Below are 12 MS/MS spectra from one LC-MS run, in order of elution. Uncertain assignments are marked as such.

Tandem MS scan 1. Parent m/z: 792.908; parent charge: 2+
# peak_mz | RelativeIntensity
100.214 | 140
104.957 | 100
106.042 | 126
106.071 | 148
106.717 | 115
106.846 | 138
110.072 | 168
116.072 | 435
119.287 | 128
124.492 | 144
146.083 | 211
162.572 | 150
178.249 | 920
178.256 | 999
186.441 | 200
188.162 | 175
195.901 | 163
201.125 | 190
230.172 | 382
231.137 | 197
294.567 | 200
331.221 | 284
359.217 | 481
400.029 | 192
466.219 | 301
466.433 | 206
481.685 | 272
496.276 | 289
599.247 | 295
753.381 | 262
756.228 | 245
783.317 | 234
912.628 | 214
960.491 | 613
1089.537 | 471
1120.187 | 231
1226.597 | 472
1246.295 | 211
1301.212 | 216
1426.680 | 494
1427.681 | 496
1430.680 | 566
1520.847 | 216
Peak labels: 110.072: imm H; 230.172: tag ion; 331.221: a1+; 359.217: b1+; 496.276: b2+; 753.381: b4+; 960.491: y9+; 1089.537: y10+; 1226.597: y11+
Proposed peptide: [TMT6plex]-EHEQGSTQNLGR
Assignment confidence: 90%
Alternative assignments: n/a
Intensity explained: 27%
Cleavages seen: 4 of 11
Species: Desulfitobacterium hafniense

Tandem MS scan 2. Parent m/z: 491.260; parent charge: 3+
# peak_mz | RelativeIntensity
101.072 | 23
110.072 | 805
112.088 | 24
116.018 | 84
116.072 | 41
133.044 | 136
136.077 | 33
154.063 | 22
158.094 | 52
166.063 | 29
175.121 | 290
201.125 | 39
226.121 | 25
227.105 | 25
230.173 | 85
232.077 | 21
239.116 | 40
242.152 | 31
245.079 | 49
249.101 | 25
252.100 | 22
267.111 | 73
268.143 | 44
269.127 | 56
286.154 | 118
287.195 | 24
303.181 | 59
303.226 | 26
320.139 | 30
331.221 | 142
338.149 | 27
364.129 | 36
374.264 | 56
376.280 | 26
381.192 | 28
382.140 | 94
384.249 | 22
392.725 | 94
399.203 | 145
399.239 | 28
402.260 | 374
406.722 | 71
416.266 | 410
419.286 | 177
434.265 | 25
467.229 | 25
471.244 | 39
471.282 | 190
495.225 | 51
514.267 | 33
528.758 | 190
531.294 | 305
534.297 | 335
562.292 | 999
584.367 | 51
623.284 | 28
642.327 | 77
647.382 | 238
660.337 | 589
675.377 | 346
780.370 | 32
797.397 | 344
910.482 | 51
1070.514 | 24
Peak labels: 101.072: imm Q; 110.072: imm H; 112.088: imm R-NH3; 133.044: imm C(cam); 158.094: y1-NH3+; 175.121: y1+; 230.173: tag ion; 232.077: internal AC[Carbamidomethyl]; 239.116: internal HE-CO; 242.152: internal IQ; 245.079: internal ED; 249.101: internal HE-H2O; 267.111: internal HE; 286.154: y2-NH3+; 303.181: y2+; 303.226: a1+; 331.221: b1+; 364.129: internal HED-H2O; 374.264: a2+; 381.192: y9+++; 382.140: internal HED; 384.249: b2-H2O+; 399.203: y6++; 399.239: y3-NH3+; 402.260: b2+; 406.722: b5++; 416.266: y3+; 471.244: b6++; 495.225: internal IHED; 514.267: y4-NH3+; 528.758: b7++; 531.294: y4+; 534.297: a3+; 562.292: b3+; 642.327: y5-H2O+; 647.382: a4+; 660.337: y5+; 675.377: b4+; 780.370: y6-NH3+; 797.397: y6+; 910.482: y7+; 1070.514: y8+
Proposed peptide: [TMT6plex]-TAC[Carbamidomethyl]IHEDIQR
Assignment confidence: 99%
Alternative assignments: n/a
Intensity explained: 86%
Cleavages seen: 9 of 9
Species: Desulfitobacterium hafniense

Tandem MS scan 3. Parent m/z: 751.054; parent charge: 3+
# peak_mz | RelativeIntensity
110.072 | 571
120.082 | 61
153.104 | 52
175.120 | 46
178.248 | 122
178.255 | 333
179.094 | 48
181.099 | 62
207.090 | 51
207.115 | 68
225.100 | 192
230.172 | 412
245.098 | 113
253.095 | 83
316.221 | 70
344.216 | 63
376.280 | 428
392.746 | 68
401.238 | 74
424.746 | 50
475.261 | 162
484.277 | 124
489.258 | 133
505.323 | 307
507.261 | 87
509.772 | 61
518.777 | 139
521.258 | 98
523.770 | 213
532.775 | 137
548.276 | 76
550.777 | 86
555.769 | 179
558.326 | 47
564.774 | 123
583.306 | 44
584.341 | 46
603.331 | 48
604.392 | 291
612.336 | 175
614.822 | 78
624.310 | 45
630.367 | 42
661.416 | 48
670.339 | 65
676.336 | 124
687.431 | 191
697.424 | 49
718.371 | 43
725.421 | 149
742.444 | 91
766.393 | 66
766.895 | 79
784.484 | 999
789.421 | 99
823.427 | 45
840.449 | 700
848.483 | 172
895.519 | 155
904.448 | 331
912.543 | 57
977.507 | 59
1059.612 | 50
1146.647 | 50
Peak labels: 110.072: imm H; 120.082: imm F; 230.172: tag ion; 316.221: a1+; 344.216: b1+; 376.280: y1+; 392.746: y5-CH4SO++; 401.238: b2+; 424.746: y5++; 484.277: b3-CH4SO+; 505.323: y2+; 521.258: b7++; 548.276: b3+; 555.769: b8-H2O++; 564.774: b8++; 604.392: y3+; 612.336: b4-CH4SO+; 676.336: b4+; 687.431: y4-CH4SO+; 725.421: b5-CH4SO+; 784.484: y5-CH4SO+; 789.421: b5+; 840.449: b6-CH4SO+; 848.483: y5+; 904.448: b6+; 912.543: y6-CH4SO+; 977.507: b7-CH4SO+; 1059.612: y7-CH4SO+; 1146.647: y8-CH4SO+
Proposed peptide: [TMT6plex]-NGM[Oxidation]QLDHSFQPM[Oxidation]VEK[TMT6plex]
Assignment confidence: 99%
Alternative assignments: n/a
Intensity explained: 66%
Cleavages seen: 12 of 14
Species: Desulfitobacterium hafniense

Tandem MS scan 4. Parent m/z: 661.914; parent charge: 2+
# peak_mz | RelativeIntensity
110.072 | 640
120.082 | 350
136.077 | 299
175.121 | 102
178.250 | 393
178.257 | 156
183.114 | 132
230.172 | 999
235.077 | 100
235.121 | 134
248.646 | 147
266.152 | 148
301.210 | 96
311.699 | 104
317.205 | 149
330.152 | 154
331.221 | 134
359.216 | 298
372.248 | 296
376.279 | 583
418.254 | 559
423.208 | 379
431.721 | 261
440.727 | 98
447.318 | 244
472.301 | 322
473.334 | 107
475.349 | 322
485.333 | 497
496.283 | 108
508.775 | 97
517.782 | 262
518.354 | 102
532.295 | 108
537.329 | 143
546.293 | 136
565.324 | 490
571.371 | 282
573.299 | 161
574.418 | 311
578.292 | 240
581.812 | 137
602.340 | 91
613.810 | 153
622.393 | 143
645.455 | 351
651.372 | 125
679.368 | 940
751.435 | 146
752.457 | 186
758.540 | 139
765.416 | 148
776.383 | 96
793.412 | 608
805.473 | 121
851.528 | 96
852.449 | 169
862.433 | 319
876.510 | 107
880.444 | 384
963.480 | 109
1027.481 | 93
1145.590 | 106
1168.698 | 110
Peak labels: 136.077: imm Y; 230.172: tag ion; 331.221: a1+; 359.216: b1+; 376.279: y1+; 447.318: y2+; 472.301: b2+; 518.354: y3+; 571.371: b3+; 752.457: y5+; 805.473: b5+; 851.528: y6+; 876.510: b6+
Proposed peptide: [TMT6plex]-ELVYAAAK[TMT6plex]
Assignment confidence: 99%
Alternative assignments: n/a
Intensity explained: 24%
Cleavages seen: 6 of 7
Species: Desulfitobacterium hafniense

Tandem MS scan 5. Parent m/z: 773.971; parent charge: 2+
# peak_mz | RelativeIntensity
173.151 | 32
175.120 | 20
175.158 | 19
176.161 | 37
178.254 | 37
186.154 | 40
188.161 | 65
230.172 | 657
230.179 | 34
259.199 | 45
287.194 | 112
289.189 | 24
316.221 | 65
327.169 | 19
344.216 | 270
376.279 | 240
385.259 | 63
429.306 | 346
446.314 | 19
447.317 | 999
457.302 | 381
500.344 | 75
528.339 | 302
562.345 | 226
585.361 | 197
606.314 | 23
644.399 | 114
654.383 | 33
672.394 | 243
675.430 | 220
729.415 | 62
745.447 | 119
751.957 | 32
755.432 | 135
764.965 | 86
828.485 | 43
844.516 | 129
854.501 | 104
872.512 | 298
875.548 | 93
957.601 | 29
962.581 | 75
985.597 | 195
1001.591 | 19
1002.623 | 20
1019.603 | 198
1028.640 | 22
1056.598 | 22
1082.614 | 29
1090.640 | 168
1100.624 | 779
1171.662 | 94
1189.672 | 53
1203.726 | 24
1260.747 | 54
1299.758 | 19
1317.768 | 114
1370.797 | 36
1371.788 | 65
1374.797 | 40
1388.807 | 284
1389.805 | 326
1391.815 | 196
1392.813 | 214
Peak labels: 230.172: tag ion; 259.199: a1+; 287.194: b1+; 316.221: a2+; 344.216: b2+; 376.279: y1+; 429.306: a3+; 447.317: y2+; 457.302: b3+; 500.344: a4+; 528.339: b4+; 562.345: y3+; 585.361: b5+; 644.399: a6+; 654.383: b6-H2O+; 672.394: b6+; 675.430: y4+; 755.432: b7-H2O+; 764.965: precursor-H2O++; 844.516: a8+; 854.501: b8-H2O+; 872.512: b8+; 875.548: y6+; 957.601: a9+; 962.581: y7+; 985.597: b9+; 1001.591: y8-H2O+; 1019.603: y8+; 1082.614: b10-H2O+; 1090.640: y9+; 1100.624: b10+; 1171.662: b11+; 1203.726: y10+; 1260.747: y11+
Proposed peptide: [TMT6plex]-GGLAGSTVLDAK[TMT6plex]
Assignment confidence: 99%
Alternative assignments: n/a
Intensity explained: 77%
Cleavages seen: 10 of 11
Species: Desulfitobacterium hafniense

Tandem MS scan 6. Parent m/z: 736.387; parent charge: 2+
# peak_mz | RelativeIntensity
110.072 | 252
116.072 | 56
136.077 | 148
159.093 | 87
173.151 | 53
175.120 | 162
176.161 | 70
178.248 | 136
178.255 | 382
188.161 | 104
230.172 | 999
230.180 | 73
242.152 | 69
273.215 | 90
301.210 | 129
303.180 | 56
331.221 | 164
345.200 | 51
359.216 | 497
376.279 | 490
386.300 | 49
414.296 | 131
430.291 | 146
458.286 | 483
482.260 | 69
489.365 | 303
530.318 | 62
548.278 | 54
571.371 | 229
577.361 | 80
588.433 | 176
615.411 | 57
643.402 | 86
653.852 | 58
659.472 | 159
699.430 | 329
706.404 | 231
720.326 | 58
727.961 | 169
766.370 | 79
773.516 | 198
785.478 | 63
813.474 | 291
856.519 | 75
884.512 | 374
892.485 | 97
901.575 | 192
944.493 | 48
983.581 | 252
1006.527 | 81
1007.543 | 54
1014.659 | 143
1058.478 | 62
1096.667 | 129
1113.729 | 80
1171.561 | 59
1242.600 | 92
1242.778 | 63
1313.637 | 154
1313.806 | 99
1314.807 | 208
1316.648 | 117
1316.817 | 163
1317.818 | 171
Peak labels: 136.077: imm Y; 159.093: imm W; 175.120: y1+; 230.172: tag ion; 273.215: a1+; 301.210: b1+; 303.180: y2+; 386.300: a2+; 414.296: b2+; 577.361: b3+; 706.404: b4+; 766.370: y5+; 892.485: b5+; 1006.527: b6+; 1058.478: y7+; 1171.561: y8+
Proposed peptide: [TMT6plex]-ALYEWNYQR
Assignment confidence: 90%
Alternative assignments: n/a
Intensity explained: 25%
Cleavages seen: 8 of 8
Species: Desulfitobacterium hafniense
Looks chimeric with: [TMT6plex]-EVIQNAVLK[TMT6plex] (2+), giving 376.279: y1+; 458.286: b2+; 489.365: y2+; 571.371: b3+; 588.433: y3+; 659.472: y4+; 699.430: b4+; 773.516: y5+; 813.474: b5+; 884.512: b6+; 901.575: y6+; 983.581: b7+; 1014.659: y7+; 1096.667: b8+; 1113.729: y8+

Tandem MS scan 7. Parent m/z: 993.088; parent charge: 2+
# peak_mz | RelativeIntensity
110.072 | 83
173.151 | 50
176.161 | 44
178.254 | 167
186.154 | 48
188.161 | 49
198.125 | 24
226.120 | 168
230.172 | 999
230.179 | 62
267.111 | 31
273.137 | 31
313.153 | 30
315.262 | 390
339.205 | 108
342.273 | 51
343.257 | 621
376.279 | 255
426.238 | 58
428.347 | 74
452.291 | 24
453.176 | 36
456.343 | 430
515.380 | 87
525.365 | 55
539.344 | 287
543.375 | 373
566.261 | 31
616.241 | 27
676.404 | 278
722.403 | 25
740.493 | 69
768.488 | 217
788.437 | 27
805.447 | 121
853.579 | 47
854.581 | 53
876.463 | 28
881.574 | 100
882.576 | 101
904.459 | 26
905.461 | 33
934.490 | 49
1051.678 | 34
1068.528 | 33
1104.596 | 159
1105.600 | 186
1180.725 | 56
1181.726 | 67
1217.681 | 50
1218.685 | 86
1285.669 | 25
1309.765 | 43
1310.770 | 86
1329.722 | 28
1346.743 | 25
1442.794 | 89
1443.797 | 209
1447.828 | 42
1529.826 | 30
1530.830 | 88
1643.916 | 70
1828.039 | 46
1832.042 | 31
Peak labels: 110.072: imm H; 198.125: internal PQ-CO; 226.120: internal PQ; 230.172: tag ion; 267.111: internal EH; 313.153: internal SPQ; 315.262: a1+; 339.205: internal PQI; 343.257: b1+; 376.279: y1+; 426.238: internal LSPQ; 428.347: a2+; 452.291: internal PQIL; 453.176: internal GEEH; 456.343: b2+; 515.380: a3+; 525.365: b3-H2O+; 539.344: y2+; 543.375: b3+; 676.404: y3+; 740.493: a5+; 768.488: b5+; 805.447: y4+; 853.579: a6+; 881.574: b6+; 882.576: b6+ 13C; 934.490: y5+; 1051.678: b8+; 1104.596: y7+; 1105.600: y7+ 13C; 1180.725: b9+; 1181.726: b9+ 13C; 1217.681: y8+; 1309.765: b10+; 1442.794: y10+; 1529.826: y11+
Proposed peptide: [TMT6plex]-ILSPQILGEEHYK[TMT6plex]
Assignment confidence: 50%
Alternative assignments: [TMT6plex]-ILSPQIIGEEHYK[TMT6plex] 50%

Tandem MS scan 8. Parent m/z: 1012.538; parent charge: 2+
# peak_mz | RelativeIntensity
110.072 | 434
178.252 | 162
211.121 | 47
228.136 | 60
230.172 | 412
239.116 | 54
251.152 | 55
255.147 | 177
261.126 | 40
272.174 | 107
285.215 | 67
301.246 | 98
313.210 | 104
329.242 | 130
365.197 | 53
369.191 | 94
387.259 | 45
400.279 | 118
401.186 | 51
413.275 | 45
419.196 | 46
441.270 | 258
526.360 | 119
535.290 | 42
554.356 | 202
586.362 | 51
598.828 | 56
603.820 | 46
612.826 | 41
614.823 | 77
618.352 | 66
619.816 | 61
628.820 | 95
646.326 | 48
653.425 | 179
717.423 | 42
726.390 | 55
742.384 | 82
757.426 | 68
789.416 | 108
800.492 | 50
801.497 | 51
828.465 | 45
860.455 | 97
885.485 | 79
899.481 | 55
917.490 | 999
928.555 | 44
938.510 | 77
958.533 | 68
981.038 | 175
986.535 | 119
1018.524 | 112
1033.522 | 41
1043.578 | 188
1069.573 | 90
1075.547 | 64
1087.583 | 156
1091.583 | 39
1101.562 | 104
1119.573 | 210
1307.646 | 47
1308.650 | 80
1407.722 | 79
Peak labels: 230.172: tag ion; 255.147: y2-NH3+; 272.174: y2+; 369.191: y3-NH3+; 419.196: internal PYAS; 441.270: b2-CH4SO+; 554.356: b3-CH4SO+; 618.352: b3+; 646.326: internal PYASLN; 653.425: b4-CH4SO+; 717.423: b4+; 800.492: b5-CH4SO+; 801.497: b5-CH4SO+ 13C; 899.481: y8-H2O+; 917.490: y8+; 928.555: b6-CH4SO+; 1043.578: b7-CH4SO+; 1307.646: y11+
Proposed peptide: [TMT6plex]-M[Oxidation]QIVFQDPYASLNPR
Assignment confidence: 90%
Alternative assignments: n/a
Intensity explained: 43%
Cleavages seen: 4 of 14
Species: Desulfitobacterium hafniense

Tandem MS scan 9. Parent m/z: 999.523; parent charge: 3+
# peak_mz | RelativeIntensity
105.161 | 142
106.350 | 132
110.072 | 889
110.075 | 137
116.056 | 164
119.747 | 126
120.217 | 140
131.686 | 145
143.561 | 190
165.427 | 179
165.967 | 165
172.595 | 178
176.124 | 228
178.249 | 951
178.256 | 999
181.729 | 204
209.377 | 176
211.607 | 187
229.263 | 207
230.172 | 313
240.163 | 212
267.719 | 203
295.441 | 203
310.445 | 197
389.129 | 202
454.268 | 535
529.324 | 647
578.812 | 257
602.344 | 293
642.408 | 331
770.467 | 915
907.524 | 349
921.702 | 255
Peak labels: 110.072: imm H; 230.172: tag ion; 389.129: internal NC[Carbamidomethyl]N; 454.268: b6++; 529.324: b3+; 602.344: b9-H2O++; 642.408: b4+; 770.467: b5+; 907.524: b6+
Proposed peptide: [TMT6plex]-EGLIQHINSPAAQIFNC[Carbamidomethyl]NTNEAIGR
Assignment confidence: 60%
Alternative assignments: n/a

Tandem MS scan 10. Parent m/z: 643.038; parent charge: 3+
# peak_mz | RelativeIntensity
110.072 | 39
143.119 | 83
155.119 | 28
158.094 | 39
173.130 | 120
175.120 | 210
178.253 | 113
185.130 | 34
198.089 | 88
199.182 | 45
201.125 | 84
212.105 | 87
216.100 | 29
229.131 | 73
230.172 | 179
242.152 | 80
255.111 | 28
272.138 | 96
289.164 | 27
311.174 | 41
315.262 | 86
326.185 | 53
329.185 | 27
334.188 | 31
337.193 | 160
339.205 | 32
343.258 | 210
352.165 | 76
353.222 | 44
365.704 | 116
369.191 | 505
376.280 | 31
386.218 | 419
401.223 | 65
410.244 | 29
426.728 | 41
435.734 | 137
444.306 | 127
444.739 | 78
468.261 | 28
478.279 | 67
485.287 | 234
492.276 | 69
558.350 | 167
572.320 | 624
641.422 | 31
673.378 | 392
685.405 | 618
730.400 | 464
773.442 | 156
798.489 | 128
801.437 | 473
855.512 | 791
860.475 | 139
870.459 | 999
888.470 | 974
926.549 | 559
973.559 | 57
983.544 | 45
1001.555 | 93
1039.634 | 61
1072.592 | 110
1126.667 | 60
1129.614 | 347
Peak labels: 158.094: y1-NH3+; 173.130: internal SI-CO; 175.120: y1+; 185.130: internal IA; 198.089: internal TN-H2O; 201.125: internal SI; 212.105: internal PN; 216.100: internal TN; 230.172: tag ion; 242.152: internal IAG; 272.138: y2-NH3+; 289.164: y2+; 311.174: internal VPN; 315.262: a1+; 329.185: internal GASI; 343.258: b1+; 369.191: y3-NH3+; 386.218: y3+; 444.306: b2+; 468.261: y4-NH3+; 485.287: y4+; 558.350: b3+; 572.320: y5+; 673.378: b4+; 685.405: y6+; 730.400: b5+; 773.442: a6+; 798.489: y7+; 801.437: b6+; 855.512: y8+; 860.475: a7+; 870.459: b7-H2O+; 888.470: b7+; 926.549: y9+; 973.559: a8+; 983.544: b8-H2O+; 1001.555: b8+; 1039.634: y10+; 1072.592: b9+; 1126.667: y11+; 1129.614: b10+
Proposed peptide: [TMT6plex]-ITNDGASIAGIISVPNR
Assignment confidence: 99%
Alternative assignments: n/a
Intensity explained: 87%
Cleavages seen: 16 of 16
Species: Desulfitobacterium hafniense

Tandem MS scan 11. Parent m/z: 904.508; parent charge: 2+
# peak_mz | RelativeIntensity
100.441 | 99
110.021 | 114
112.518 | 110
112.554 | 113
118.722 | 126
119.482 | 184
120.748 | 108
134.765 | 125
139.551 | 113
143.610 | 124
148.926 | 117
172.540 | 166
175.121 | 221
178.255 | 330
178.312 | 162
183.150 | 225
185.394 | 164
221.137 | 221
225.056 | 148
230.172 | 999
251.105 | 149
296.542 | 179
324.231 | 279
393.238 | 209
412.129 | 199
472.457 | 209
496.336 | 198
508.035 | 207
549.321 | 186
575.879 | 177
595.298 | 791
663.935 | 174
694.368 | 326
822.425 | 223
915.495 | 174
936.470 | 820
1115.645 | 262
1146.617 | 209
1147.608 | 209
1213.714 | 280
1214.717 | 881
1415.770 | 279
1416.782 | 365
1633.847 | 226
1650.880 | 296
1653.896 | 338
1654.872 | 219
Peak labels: 175.121: y1+; 230.172: tag ion; 324.231: internal PII; 393.238: b1+; 549.321: y4+; 595.298: b3+; 694.368: b4+; 822.425: b6+; 936.470: b7+; 1146.617: b9+; 1213.714: y11+; 1415.770: y13+; 1416.782: y13+ 13C
Proposed peptide: [TMT6plex]-YSDVAGNPIILNFR
Assignment confidence: 99%
Alternative assignments: n/a
Intensity explained: 43%
Cleavages seen: 8 of 13
Species: Desulfitobacterium hafniense

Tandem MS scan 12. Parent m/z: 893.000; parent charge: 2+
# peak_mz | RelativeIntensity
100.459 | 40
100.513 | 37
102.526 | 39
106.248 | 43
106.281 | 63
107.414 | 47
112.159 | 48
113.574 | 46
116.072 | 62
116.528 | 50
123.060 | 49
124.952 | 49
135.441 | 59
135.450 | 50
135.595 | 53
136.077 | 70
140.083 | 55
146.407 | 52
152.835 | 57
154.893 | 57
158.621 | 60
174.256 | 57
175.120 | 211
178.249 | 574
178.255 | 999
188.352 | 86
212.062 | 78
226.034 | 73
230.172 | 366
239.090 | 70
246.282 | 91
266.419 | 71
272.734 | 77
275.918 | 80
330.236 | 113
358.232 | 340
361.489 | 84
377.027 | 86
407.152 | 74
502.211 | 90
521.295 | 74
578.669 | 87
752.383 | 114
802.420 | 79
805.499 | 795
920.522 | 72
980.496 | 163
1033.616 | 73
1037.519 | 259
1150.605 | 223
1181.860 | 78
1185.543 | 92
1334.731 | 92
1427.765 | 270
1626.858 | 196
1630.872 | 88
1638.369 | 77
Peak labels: 136.077: imm Y; 175.120: y1+; 230.172: tag ion; 330.236: a1+; 358.232: b1+; 521.295: b2+; 752.383: b5+; 805.499: y7+; 920.522: y8+; 980.496: b7+; 1033.616: y9+; 1037.519: b8+; 1150.605: b9+; 1334.731: b11+; 1427.765: y13+
Proposed peptide: [TMT6plex]-QYSGSIDGLIALYR
Assignment confidence: 99%
Alternative assignments: n/a
Intensity explained: 43%
Cleavages seen: 9 of 13
Species: Desulfitobacterium hafniense

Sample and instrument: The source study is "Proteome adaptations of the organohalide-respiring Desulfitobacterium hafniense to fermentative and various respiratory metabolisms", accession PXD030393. Material from Desulfitobacterium hafniense DCB-2 was analysed. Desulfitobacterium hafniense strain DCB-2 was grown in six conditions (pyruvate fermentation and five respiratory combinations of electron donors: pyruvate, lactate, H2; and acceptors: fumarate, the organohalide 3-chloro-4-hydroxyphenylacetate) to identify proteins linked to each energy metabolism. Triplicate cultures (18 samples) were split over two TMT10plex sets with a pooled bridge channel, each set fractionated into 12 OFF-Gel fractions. Experimental condition: strain: DCB-2; material: cells; extract: OFF-Gel peptide fraction; fraction: 05. The proteins underwent trypsin digestion. Data were collected with HCD fragmentation on Orbitrap Fusion Lumos.